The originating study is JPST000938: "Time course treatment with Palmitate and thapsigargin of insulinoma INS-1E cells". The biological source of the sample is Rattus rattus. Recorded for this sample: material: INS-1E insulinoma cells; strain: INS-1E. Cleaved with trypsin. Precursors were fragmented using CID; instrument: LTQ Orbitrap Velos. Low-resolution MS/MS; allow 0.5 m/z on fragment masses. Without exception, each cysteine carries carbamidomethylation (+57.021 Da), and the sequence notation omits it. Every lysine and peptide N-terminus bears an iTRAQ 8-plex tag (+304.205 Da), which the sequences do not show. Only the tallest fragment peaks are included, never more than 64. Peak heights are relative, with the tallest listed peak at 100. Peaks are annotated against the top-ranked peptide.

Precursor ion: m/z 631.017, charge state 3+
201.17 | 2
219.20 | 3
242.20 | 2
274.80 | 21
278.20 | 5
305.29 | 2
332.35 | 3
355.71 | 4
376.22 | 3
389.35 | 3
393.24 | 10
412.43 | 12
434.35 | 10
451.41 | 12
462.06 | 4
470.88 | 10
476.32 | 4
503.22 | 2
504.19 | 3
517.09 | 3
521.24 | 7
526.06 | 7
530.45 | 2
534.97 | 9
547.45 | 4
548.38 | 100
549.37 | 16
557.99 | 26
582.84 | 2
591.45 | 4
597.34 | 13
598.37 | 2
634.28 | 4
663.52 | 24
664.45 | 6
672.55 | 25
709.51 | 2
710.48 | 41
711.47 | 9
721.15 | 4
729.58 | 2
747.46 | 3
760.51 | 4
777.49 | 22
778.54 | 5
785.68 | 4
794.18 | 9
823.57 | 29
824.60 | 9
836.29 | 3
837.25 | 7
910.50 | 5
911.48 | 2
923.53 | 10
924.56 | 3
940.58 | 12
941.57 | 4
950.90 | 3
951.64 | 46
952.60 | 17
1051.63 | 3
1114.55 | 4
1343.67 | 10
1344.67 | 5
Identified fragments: 274.80 y2(2+); 332.35 y3(2+); 389.35 y4(2+); 412.43 b4(2+); 434.35 b1; 451.41 y1; 470.88 y5(2+); 476.32 b5(2+); 530.45 y2-H2O; 534.97 y6(2+); 548.38 y2; 549.37 y2 M+1; 557.99 b6(2+); 591.45 y7(2+); 597.34 b2; 598.37 b2 M+1; 663.52 y3; 664.45 y3 M+1; 672.55 b8(2+); 710.48 b3; 711.47 b3 M+1; 760.51 y4-NH3; 777.49 y4; 778.54 y4 M+1; 823.57 b4; 824.60 b4 M+1; 923.53 y5-NH3; 924.56 y5-NH3 M+1; 940.58 y5; 941.57 y5 M+1; 951.64 b5; 952.60 b5 M+1; 1051.63 y6-NH3; 1114.55 b6; 1343.67 b8; 1344.67 b8 M+1
Proposed peptide: EYLLQYNDPK - 99%
Formula: C73[13C]14H135N19[15N]2O25
Calculated mass: 1890.0348 Da
Bonds covered: 9 of 9
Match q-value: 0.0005
Order not fixed by the main ion series: none